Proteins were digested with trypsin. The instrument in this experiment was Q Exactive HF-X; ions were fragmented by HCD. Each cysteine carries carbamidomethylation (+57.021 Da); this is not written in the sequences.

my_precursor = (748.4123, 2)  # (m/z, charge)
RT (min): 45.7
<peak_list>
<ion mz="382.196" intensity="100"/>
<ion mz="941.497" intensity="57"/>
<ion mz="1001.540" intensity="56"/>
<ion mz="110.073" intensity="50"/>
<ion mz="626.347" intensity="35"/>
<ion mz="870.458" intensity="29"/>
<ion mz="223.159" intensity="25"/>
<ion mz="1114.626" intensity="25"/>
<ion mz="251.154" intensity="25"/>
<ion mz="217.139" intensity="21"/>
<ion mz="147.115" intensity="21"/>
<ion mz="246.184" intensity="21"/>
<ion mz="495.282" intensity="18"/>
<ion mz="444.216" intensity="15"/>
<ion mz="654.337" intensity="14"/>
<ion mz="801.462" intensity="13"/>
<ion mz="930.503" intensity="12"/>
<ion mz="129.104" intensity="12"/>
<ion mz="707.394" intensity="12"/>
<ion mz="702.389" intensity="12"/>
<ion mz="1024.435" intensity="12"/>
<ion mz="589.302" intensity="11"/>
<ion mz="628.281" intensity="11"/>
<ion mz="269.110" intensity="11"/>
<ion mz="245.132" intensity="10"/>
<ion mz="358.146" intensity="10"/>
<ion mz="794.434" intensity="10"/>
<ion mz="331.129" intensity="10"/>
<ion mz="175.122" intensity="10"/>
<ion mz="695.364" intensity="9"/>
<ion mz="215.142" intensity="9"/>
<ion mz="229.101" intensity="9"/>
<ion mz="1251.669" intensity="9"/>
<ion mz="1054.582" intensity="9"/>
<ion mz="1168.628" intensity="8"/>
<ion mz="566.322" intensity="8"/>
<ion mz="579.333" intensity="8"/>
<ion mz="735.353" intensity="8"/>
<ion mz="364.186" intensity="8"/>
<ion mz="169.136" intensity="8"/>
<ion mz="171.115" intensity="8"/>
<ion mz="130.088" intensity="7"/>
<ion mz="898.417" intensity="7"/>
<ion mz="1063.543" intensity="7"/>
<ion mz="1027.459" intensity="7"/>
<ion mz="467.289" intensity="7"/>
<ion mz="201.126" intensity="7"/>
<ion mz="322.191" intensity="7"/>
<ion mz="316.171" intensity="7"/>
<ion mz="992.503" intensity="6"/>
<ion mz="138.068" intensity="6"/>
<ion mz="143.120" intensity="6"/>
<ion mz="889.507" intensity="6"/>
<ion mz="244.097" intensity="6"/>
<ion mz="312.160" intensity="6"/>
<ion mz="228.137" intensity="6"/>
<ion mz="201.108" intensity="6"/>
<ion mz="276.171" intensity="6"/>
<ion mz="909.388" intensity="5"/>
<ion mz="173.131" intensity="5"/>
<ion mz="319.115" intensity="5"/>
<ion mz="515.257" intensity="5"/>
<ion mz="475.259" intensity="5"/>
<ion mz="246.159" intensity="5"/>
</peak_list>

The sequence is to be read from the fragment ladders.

Precursor (2+) at m/z 748.4123: neutral mass 1494.810 Da.

y ions, from the C-terminus, starting at water plus a proton (19.018):
y1 147.115: +128.097 = K
y2 246.184: +99.069 = V
y4 475.259: +229.075 = possibly D + N (order not shown)
y5 589.302: +114.043 = N
y6 702.389: +113.087 = L/I
y7 801.462: +99.073 = V
y8 930.503: +129.041 = E
y9 1001.540: +71.037 = A
y10 1114.626: +113.086 = L/I
From the last y ion up to MH+: 381.19 = a stretch that the mass alone does not identify

Series: b; read from: N-terminus; start: a proton (1.007):
b2 245.132: +244.125 = possibly F + P, or L/I + M (order not shown)
b3 382.196: +137.064 = H
b4 495.282: +113.086 = L/I
b5 566.322: +71.040 = A
b6 695.364: +129.042 = E
b7 794.434: +99.070 = V

Partial sequence: <gap 244.125>HLAEVLN<gap 229.075>VK. Mass does not tell L from I, so L stands for either.

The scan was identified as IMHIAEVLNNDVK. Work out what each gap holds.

244.125 Da is IM, whose residues add up to 244.125.
229.075 Da is ND, whose residues add up to 229.070.
The peptide's calculated mass is 1494.786 Da.

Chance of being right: 99%
Annotation: 110.073 [imm. H] | 129.104 [y1-H2O] | 130.088 [y1-NH3] | 147.115 [y1] | 217.139 [a2] | 223.159 [int(HI-CO)] | 228.137 [int(LN)] | 245.132 [b2] | 246.184 [y2] | 251.154 [int(HI)] | 269.110 [int(MH)] | 322.191 [int(HIA)] | 364.186 [b3-H2O] | 382.196 [b3] | 467.289 [a4] | 475.259 [y4] | 495.282 [b4] | 566.322 [b5] | 589.302 [y5] | 626.347 [y11²⁺] | 695.364 [b6] | 702.389 [y6] | 794.434 [b7] | 801.462 [y7] | 889.507 [b8-H2O] | 930.503 [y8] | 1001.540 [y9] | 1114.626 [y10]
Probably co-isolated: ISENIAYQYAVAR (2+), giving 175.122 [y1] | 201.126 [b2] | 246.159 [y2] | 444.216 [b4] | 579.333 [y5] | 707.394 [y6] | 870.458 [y7] | 941.497 [y8] | 1054.582 [y9] | 1168.628 [y10]